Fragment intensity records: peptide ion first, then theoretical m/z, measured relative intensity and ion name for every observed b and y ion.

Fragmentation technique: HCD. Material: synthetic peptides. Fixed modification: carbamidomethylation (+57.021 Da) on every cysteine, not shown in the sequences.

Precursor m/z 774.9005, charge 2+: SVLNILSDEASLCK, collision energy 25
(147.113, 30)(y1) (187.108, 230)(b2) (300.192, 120)(b3) (307.143, 110)(y2) (414.235, 240)(b4)
(420.228, 50)(y3) (507.260, 100)(y4) (527.319, 250)(b5) (568.287, 20)(y10 2+) (578.297, 50)(y5)
(625.308, 20)(y11 2+) (640.403, 70)(b6) (681.850, 140)(y12 2+) (707.339, 70)(y6) (822.366, 150)(y7)
(909.398, 690)(y8) (1022.482, 1000)(y9) (1042.542, 20)(b10) (1135.566, 240)(y10) (1249.609, 280)(y11)
(1362.693, 110)(y12)

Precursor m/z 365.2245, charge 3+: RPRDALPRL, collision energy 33
(132.102, 140)(y1) (193.132, 60)(y3 2+) (205.635, 160)(b3 2+) (254.161, 350)(b2) (263.148, 830)(b4 2+)
(288.203, 60)(y2) (298.667, 280)(b5 2+) (355.209, 560)(b6 2+) (385.256, 1000)(y3) (403.735, 160)(b7 2+)
(410.262, 30)(b3) (469.283, 650)(y8 2+) (498.340, 150)(y4) (569.377, 370)(y5) (684.404, 160)(y6)
(709.410, 20)(b6)

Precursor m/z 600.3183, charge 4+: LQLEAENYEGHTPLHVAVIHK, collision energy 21
(242.150, 385)(b2) (355.234, 51)(b3) (572.306, 77)(y15 3+) (615.320, 26)(y16 3+) (638.999, 103)(y17 3+)
(682.013, 179)(y18 3+) (719.708, 1000)(y19 3+) (762.394, 26)(y20 3+)

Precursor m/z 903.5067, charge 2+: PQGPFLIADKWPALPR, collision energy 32
(175.119, 200)(y1) (226.119, 780)(b2) (272.172, 490)(y2) (283.140, 540)(b3) (380.193, 40)(b4)
(385.256, 100)(y3) (456.293, 70)(y4) (527.261, 180)(b5) (553.346, 1000)(y5) (583.838, 30)(y10 2+)
(640.345, 280)(b6) (711.382, 50)(b13 2+) (713.914, 10)(y12 2+) (739.425, 420)(y6) (753.429, 80)(b7)
(762.440, 70)(y13 2+) (790.951, 170)(y14 2+) (824.466, 40)(b8) (854.980, 30)(y15 2+) (867.520, 960)(y7)

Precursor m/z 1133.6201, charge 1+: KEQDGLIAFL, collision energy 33
(258.145, 210)(b2) (279.170, 50)(y2) (386.203, 360)(b3) (501.230, 640)(b4) (558.252, 130)(b5)
(671.336, 1000)(b6) (784.420, 700)(b7) (855.457, 510)(b8) (1002.525, 260)(b9)

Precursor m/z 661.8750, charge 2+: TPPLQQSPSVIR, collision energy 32
(175.119, 60)(y1) (199.108, 180)(b2) (288.203, 20)(y2) (296.160, 60)(b3) (409.245, 30)(b4)
(457.756, 10)(y8 2+) (537.303, 30)(b5) (562.825, 190)(y10 2+) (571.356, 110)(y5) (611.351, 1000)(y11 2+)
(658.388, 170)(y6) (665.362, 10)(b6) (752.394, 10)(b7) (786.447, 220)(y7) (914.505, 240)(y8)
(1027.589, 120)(y9) (1124.642, 740)(y10)

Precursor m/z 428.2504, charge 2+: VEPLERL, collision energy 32
(132.102, 20)(y1) (229.118, 150)(b2) (288.203, 60)(y2) (314.195, 440)(y5 2+) (417.246, 220)(y3)
(530.330, 370)(y4) (627.382, 1000)(y5) (756.425, 30)(y6)

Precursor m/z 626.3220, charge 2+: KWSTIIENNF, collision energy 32
(166.086, 520)(y1) (280.129, 210)(y2) (315.182, 120)(b2) (394.172, 80)(y3) (402.214, 120)(b3)
(503.261, 130)(b4) (523.215, 30)(y4) (543.783, 50)(b9 2+) (616.345, 1000)(b5) (636.299, 20)(y5)
(729.429, 700)(b6) (858.472, 400)(b7) (937.463, 30)(y8) (972.515, 260)(b8) (1086.558, 130)(b9)

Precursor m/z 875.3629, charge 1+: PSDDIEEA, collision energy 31
(185.092, 60)(b2) (300.119, 160)(b3) (415.146, 1000)(b4) (528.230, 230)(b5) (657.273, 170)(b6)
(786.315, 100)(b7)

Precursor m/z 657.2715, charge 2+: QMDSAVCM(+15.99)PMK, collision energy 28
(147.113, 229)(y1) (260.106, 171)(b2) (375.133, 57)(b3) (462.165, 29)(b4) (522.241, 229)(y4)
(533.202, 29)(b5) (632.271, 29)(b6) (682.272, 1000)(y5) (781.341, 771)(y6) (792.302, 57)(b7)
(852.378, 400)(y7) (939.410, 314)(y8) (1054.437, 628)(y9) (1185.477, 57)(y10)